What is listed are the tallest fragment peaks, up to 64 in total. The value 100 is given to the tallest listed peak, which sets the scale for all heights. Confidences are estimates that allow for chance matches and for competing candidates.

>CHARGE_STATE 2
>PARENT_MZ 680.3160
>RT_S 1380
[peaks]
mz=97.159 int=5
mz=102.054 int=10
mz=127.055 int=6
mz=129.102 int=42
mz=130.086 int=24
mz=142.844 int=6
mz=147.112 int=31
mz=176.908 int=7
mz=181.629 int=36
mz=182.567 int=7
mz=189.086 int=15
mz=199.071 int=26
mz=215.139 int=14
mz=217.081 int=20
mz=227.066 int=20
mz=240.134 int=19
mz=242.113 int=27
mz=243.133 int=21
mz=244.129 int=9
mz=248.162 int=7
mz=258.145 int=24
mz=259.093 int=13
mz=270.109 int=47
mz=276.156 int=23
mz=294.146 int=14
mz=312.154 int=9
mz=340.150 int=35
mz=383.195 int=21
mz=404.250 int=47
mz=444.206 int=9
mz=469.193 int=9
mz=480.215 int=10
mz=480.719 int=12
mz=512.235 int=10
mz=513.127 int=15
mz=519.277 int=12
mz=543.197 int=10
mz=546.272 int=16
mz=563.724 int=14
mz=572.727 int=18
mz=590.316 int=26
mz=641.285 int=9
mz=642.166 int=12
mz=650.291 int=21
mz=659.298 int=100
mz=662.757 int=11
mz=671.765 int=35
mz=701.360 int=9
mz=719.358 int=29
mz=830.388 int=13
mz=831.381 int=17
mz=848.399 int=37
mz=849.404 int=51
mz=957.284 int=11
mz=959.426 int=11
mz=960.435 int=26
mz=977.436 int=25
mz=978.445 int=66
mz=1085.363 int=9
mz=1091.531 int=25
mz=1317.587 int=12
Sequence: AS[Dehydrated]ELEEEADKEK (70%); ASE[Dehydrated]LEEEADKEK (15%)
Protein match: DEAD-box ATP-dependent RNA helicase 35 (RH35, Q9LU46)
Protein's organism: Arabidopsis thaliana
Neutral mass: 1358.617 Da
Assignments (top candidate): 102.05 imm. E; 129.10 y1-H2O; 130.09 y1-NH3; 147.11 y1; 242.11 a3; 258.15 y2-H2O; 270.11 b3; 276.16 y2; 294.15 internal S[Dehydrated]EL-H2O; 312.15 internal S[Dehydrated]EL; 383.20 b4; 404.25 y3; 444.21 internal EADK; 480.22 y8-H2O++; 512.24 b5; 519.28 y4; 590.32 y5; 641.29 b6; 719.36 y6; 830.39 y7-H2O; 831.38 y7-NH3; 848.40 y7; 959.43 y8-H2O; 977.44 y8

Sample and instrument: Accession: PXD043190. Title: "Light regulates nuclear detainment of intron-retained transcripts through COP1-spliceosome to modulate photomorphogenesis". Sampled organism(s): Arabidopsis thaliana. Experimental condition: genotype: DCS2 overexpression (YFP tag); treatment: immunoprecipitation bait DCS2 (YFP tag). enzyme=trypsin. Fragmentation by HCD; spectra measured on Orbitrap Fusion.